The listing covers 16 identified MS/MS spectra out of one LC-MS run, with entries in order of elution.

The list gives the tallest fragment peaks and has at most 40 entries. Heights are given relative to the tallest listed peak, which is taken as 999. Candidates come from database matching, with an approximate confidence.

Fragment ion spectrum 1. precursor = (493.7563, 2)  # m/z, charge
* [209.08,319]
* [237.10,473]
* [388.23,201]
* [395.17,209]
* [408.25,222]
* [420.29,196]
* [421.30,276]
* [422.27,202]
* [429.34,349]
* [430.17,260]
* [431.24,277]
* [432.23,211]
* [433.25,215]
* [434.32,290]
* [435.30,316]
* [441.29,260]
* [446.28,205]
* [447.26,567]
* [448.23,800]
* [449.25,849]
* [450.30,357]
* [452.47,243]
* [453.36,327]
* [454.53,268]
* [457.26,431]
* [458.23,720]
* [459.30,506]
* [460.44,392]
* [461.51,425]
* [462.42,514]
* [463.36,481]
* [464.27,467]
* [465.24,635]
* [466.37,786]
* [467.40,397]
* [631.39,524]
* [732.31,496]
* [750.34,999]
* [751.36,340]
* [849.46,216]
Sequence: HVGQYGTPK (prob. 0.90)
Fragment assignments:
750.34  y7
237.10  b2
751.36  y7 iso1
209.08  a2
849.46  y8

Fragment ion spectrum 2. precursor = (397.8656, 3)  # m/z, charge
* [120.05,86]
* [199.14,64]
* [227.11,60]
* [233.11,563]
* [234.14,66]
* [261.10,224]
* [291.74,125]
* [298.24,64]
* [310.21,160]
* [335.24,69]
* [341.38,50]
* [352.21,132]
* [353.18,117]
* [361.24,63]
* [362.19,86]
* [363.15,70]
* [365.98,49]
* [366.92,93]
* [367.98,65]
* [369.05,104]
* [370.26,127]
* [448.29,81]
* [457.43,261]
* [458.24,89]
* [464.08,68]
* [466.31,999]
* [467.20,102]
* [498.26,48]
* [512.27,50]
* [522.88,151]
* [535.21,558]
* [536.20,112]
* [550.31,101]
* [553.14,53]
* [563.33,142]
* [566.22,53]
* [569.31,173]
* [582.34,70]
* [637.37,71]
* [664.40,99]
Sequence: FIC[+57.0215]GTTDIHK (prob. 0.90)
Fragment assignments:
466.31  y8^2+
233.11  a2
457.43  y8-18^2+
261.10  b2
522.88  y9^2+
120.05  immonium F
298.24  y5-18^2+
512.27  y4

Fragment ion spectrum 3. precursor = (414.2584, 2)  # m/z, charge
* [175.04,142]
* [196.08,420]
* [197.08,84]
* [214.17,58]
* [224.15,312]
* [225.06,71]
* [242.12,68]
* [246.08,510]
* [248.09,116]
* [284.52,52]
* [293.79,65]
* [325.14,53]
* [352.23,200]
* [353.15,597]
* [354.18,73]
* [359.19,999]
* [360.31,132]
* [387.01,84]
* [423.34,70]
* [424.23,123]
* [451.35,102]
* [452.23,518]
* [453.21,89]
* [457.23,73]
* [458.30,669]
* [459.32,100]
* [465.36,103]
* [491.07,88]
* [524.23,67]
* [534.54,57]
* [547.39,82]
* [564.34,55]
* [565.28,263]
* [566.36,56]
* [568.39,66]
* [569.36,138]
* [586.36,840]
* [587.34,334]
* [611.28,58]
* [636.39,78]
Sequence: QLQVLAR (prob. 0.99)
Fragment assignments:
359.19  y3
586.36  y5
458.30  y4
353.15  b3-17
452.23  b4-17
246.08  y2
587.34  y5 iso1
224.15  b2-18
565.28  b5-17
352.23  b3-18
175.04  y1
569.36  y5-17
360.31  y3 iso1
459.32  y4 iso1
453.21  b4-17 iso1
636.39  b6-17
354.18  b3-17 iso1
242.12  b2
568.39  y5-18
293.79  y5^2+
214.17  a2
566.36  b5-17 iso1
564.34  b5-18

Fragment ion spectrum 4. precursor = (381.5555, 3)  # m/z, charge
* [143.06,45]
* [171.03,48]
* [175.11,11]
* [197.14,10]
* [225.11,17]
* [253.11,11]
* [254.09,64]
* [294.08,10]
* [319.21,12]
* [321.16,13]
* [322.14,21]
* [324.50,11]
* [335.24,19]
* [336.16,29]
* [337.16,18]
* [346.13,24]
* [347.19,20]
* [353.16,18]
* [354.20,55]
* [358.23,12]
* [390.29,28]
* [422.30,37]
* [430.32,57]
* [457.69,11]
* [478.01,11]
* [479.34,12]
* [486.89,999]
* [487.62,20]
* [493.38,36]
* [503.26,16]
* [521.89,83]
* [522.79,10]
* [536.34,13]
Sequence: AVIDKIVNDR (prob. 0.99)
Fragment assignments:
486.89  y8^2+
430.32  y7^2+
171.03  b2
143.06  a2

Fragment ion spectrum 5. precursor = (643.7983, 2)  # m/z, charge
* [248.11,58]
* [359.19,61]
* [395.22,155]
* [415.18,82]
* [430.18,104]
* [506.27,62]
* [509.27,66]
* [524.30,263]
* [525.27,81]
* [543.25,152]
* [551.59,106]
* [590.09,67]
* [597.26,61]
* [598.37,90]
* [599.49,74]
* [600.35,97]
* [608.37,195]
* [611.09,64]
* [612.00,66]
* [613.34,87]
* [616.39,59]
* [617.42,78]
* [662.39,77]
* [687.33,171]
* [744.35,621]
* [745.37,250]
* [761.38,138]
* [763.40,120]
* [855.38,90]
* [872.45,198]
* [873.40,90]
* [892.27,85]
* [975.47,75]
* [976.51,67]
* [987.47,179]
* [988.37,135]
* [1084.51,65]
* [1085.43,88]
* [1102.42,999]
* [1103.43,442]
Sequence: AIDDQGYEFTK (prob. 0.99)
Fragment assignments:
1102.42  y9
744.35  y6
1103.43  y9 iso1
524.30  y4
745.37  y6 iso1
872.45  y7
608.37  y10^2+
987.47  y8
687.33  y5
395.22  y3
543.25  b5
988.37  y8 iso1
763.40  b7
600.35  b6
855.38  y7-17
873.40  y7 iso1
1085.43  y9-17
892.27  b8
415.18  b4
1084.51  y9-18
506.27  y4-18
248.11  y2

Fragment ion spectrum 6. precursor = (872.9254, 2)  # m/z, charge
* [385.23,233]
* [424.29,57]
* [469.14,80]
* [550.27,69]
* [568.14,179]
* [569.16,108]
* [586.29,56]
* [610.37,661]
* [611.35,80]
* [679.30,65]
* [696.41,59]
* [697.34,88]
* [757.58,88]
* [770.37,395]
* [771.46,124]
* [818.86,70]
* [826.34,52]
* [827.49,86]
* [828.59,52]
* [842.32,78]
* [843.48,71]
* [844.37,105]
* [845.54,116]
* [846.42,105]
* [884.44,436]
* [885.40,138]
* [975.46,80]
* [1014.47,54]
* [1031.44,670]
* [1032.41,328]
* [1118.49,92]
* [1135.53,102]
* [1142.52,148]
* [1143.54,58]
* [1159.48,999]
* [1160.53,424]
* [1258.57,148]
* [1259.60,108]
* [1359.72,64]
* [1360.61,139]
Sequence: VDGNTVQFNC[+57.0215]PQPLR (prob. 0.99)
Fragment assignments:
1159.48  y9
1031.44  y8
610.37  y5
884.44  y7
1160.53  y9 iso1
770.37  y6
1032.41  y8 iso1
385.23  y3
568.14  b6-18
1258.57  y10
1142.52  y9-17
1360.61  b12
885.40  y7 iso1
771.46  y6 iso1
1259.60  y10 iso1
844.37  b8-17
1135.53  b10
1118.49  b10-17
697.34  b7-17
469.14  b5-18
611.35  y5 iso1
975.46  b9
1359.72  y11
696.41  b7-18
1143.54  y9-17 iso1
586.29  b6
1014.47  y8-17

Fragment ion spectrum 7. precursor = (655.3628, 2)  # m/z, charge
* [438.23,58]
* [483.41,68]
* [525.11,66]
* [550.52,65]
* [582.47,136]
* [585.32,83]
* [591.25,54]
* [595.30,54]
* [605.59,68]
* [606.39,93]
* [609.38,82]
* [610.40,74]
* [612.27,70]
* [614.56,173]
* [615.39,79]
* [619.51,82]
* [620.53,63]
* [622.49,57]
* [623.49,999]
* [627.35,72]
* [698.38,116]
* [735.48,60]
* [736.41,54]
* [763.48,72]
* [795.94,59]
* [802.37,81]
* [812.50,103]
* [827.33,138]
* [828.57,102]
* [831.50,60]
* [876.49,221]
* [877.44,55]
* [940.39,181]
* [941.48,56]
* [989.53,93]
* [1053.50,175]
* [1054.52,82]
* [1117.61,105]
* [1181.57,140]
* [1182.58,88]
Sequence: KQILELFSGM[+15.9949]K (prob. 0.99)
Fragment assignments:
940.39  y8
1053.50  y9
1181.57  y10
827.33  y7
582.47  b10^2+ or y10-18^2+
698.38  y6
1182.58  y10 iso1
585.32  y5
1054.52  y9 iso1
612.27  b5
483.41  b4
438.23  y4
595.30  b5-17
591.25  y10^2+

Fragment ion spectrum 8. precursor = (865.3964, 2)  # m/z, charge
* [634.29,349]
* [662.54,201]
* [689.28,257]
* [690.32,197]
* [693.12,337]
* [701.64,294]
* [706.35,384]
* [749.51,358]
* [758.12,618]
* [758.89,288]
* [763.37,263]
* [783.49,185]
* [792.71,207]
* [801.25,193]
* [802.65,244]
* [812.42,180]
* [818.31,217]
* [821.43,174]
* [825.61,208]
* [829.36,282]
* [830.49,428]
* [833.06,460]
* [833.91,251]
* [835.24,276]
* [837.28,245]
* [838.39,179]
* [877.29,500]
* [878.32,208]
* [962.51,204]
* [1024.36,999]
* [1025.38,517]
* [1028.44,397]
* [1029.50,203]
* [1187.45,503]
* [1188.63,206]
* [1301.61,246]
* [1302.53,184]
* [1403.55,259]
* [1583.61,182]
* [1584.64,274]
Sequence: DVITNYFNEC[+57.0215]QAQK (prob. 0.99)
Fragment assignments:
1024.36  y8
1025.38  y8 iso1
1187.45  y9
877.29  y7
706.35  b6
634.29  y5
763.37  y6
689.28  b6-17
1301.61  y10
878.32  y7 iso1
1188.63  y9 iso1
1302.53  y10 iso1
1583.61  b13

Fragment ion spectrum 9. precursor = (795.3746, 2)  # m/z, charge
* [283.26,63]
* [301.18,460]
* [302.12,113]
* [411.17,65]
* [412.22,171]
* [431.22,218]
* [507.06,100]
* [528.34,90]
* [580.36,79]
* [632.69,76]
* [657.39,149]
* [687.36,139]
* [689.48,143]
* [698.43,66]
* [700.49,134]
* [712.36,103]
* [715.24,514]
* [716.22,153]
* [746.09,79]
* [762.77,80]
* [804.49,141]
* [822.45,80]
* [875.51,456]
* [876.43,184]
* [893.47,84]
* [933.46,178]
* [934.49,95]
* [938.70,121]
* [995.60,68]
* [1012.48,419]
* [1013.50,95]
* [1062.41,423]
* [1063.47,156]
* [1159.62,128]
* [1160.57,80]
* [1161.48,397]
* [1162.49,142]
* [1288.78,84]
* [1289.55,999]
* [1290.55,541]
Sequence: [+42.0106]-MQEFHAFEVQPGK (prob. 0.99)
Fragment assignments:
1289.55  b10
1290.55  b10 iso1
715.24  b5
301.18  y3
875.51  y8
1062.41  b8
1012.48  y9
1161.48  b9
431.22  b3
876.43  y8 iso1
933.46  b7
412.22  y4-17
1063.47  b8 iso1
716.22  b5 iso1
657.39  y6
1162.49  b9 iso1
804.49  y7
687.36  a5
1159.62  y10
302.12  b2
507.06  y9^2+
934.49  b7 iso1
1013.50  y9 iso1
528.34  y5
1288.78  y11
1160.57  y10 iso1
580.36  y10^2+
995.60  y9-17
698.43  b5-17
411.17  y4-18
283.26  y3-18

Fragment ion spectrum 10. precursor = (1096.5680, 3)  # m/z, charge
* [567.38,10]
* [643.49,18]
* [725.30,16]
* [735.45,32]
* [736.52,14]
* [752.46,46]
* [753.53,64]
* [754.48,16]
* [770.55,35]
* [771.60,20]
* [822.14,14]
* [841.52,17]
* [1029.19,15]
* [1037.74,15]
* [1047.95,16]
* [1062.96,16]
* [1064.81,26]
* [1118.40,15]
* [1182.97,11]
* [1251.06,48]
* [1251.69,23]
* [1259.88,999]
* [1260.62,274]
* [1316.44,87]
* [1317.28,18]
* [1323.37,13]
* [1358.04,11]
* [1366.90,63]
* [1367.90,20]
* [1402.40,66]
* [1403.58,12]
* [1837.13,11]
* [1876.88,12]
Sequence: ANLWATLPGEGGVTEGGIILSGHTDVVPVDGQK (prob. 0.90)
Fragment assignments:
1259.88  y26^2+
1316.44  y27^2+
1402.40  y29^2+
753.53  b7-17
1366.90  y28^2+
752.46  b7-18
770.55  b7
1251.69  y12
771.60  b7 iso1
754.48  b7-17 iso1
1837.13  b19

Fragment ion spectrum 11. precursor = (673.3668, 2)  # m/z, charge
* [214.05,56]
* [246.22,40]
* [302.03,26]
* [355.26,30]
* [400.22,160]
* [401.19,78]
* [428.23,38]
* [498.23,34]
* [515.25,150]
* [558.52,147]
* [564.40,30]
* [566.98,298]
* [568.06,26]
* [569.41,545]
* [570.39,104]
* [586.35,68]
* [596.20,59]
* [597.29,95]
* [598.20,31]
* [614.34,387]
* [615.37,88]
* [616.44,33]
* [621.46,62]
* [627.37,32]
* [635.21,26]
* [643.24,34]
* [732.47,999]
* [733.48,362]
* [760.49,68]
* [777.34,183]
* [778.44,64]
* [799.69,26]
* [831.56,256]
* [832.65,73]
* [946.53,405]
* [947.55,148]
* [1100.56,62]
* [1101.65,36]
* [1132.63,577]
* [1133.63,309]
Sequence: NVWDVYPLIAR (prob. 0.99)
Fragment assignments:
732.47  y6
1132.63  y9
569.41  y5
946.53  y8
614.34  b5
733.48  y6 iso1
1133.63  y9 iso1
566.98  y9^2+
831.56  y7
777.34  b6
400.22  b3
515.25  b4
947.55  y8 iso1
570.39  y5 iso1
597.29  b5-17
615.37  b5 iso1
832.65  y7 iso1
586.35  a5
760.49  b6-17
778.44  b6 iso1
1100.56  b9
596.20  b5-18
214.05  b2
246.22  y2
1101.65  b9 iso1
498.23  b4-17
598.20  b5-17 iso1

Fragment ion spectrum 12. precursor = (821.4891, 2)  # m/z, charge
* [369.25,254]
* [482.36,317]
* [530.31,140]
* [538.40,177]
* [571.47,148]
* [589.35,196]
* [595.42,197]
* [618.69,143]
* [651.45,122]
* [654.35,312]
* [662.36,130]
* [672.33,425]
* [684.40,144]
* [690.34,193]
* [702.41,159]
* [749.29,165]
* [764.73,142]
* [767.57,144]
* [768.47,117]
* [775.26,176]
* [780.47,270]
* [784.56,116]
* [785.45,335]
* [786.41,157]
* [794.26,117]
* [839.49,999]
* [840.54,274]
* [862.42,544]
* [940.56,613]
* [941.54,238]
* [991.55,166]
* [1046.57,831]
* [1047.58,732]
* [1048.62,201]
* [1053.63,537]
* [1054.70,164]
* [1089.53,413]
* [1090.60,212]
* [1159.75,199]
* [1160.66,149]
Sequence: TLQFVLTPVLLQNR (prob. 0.90)
Fragment assignments:
839.49  y7
940.56  y8
1053.63  y9
785.45  b7-18
840.54  y7 iso1
941.54  y8 iso1
589.35  b5
1054.70  y9 iso1
702.41  b6
571.47  b5-18
684.40  b6-18
530.31  y4

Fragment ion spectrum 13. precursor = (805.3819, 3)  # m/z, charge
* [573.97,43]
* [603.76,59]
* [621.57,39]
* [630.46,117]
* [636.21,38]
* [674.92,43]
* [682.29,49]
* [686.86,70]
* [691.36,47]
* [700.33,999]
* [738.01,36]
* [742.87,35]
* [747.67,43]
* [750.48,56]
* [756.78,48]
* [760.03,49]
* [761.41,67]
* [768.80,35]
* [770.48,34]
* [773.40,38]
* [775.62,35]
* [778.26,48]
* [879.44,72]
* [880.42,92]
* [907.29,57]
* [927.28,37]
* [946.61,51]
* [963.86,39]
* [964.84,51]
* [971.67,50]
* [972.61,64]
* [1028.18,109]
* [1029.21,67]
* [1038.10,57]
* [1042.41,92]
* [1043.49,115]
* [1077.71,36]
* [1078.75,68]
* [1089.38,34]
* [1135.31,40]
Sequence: DEGLHTDFAC[+57.0215]LLYENYIVNK (prob. 0.99)
Fragment assignments:
630.46  b11^2+
1028.18  b17^2+
1042.41  y8
879.44  y7
686.86  b12^2+

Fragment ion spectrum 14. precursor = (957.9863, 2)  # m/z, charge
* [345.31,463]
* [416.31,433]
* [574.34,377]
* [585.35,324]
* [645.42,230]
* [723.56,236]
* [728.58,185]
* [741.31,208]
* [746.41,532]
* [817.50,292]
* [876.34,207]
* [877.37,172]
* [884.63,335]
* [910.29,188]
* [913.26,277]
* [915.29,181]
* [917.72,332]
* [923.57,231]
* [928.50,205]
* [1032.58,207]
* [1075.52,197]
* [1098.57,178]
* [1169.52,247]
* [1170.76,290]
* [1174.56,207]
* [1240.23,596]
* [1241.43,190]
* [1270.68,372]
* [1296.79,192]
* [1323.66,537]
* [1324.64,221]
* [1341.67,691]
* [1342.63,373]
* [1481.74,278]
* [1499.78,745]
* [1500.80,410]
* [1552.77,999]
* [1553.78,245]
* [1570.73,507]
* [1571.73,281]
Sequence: SAGVVVEVVEEATAGTAPTQ (prob. 0.90)
Fragment assignments:
1552.77  b17-18
1499.78  b16
1341.67  b14
1323.66  b14-18
746.41  y8
1570.73  b17
345.31  y3
416.31  y4
1500.80  b16 iso1
574.34  y6
1342.63  b14 iso1
1270.68  b13
817.50  y9
1571.73  b17 iso1
1481.74  b16-18
1169.52  b12
1553.78  b17-18 iso1
723.56  b8-18
645.42  y7
1324.64  b14-18 iso1
741.31  b8
1174.56  y12
928.50  y10-18
1075.52  y11
1098.57  b11

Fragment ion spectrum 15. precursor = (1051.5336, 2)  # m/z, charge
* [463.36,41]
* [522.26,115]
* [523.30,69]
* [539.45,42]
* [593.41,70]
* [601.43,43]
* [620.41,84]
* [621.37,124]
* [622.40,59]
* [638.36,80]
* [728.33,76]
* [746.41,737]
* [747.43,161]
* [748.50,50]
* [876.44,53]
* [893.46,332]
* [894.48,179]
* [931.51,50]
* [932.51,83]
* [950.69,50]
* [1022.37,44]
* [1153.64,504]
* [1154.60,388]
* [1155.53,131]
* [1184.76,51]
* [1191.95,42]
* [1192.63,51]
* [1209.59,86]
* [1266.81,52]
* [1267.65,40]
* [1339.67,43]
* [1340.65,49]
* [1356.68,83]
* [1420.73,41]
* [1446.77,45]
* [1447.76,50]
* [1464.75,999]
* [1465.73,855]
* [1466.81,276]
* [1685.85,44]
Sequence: FGVNGYPTILFFPADSQTK (prob. 0.90)
Fragment assignments:
1464.75  y13
1465.73  y13 iso1
746.41  y7
1153.64  y10
1154.60  y10 iso1
893.46  y8
894.48  y8 iso1
747.43  y7 iso1
621.37  b6-17
1209.59  b11
620.41  b6-18
1356.68  b12
932.51  b9-17
638.36  b6
728.33  y7-18
622.40  b6-17 iso1
876.44  y8-17
1266.81  y11
1192.63  b11-17
1447.76  y13-17
931.51  b9-18
1446.77  y13-18
1022.37  y9-18
1339.67  b12-17
463.36  y4
1267.65  y11 iso1

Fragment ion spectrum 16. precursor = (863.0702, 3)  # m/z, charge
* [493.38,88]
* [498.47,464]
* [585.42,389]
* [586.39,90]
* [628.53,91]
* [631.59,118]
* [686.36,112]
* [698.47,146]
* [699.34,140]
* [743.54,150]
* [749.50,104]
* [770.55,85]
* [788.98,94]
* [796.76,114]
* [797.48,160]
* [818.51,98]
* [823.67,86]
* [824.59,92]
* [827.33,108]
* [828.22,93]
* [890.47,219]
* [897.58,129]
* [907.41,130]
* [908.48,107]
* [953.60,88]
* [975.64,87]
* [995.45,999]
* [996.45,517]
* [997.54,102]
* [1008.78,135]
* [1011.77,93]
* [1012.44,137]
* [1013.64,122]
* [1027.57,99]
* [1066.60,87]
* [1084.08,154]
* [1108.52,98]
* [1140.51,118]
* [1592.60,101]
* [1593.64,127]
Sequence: GFM[+15.9949]NVDNLPVFGDGLPEYLASC[+57.0215]R (prob. 0.90)
Fragment assignments:
995.45  y8
996.45  y8 iso1
498.47  y8^2+
890.47  b8-17
1012.44  y18^2+
907.41  b8
897.58  y16^2+
796.76  b15^2+
1592.60  b15
1108.52  y9
493.38  y4

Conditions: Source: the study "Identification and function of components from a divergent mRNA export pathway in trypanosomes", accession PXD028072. The sample material stems from Trypanosoma cruzi Dm28c. Experimental condition: strain: Dm28c; genotype: wild type. Digestion was done with trypsin. The measurements were made on LTQ Orbitrap XL ETD. Expect fragment mass errors of up to 0.5 m/z.